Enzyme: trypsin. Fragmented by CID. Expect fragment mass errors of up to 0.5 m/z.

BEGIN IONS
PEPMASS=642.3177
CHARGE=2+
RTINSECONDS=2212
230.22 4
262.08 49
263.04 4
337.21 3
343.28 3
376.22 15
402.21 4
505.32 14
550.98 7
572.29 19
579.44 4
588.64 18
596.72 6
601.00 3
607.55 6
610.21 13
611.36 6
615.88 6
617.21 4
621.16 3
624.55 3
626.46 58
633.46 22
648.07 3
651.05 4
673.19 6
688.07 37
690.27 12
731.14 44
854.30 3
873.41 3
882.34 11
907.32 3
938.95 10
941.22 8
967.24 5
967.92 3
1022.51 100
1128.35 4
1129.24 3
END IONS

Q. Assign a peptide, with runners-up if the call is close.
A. [+229.1629]-ISSMC[+57.0215]VDSR
Posterior probability: 0.98
Next best: n/a

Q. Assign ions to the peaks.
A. y(2) at 262.08 | b(1) at 343.28 | a(2) at 402.21 | precursor-H2O++ at 633.46 | y(7) at 854.30 | b(6) at 907.32 | y(8) at 941.22 | b(7) at 1022.51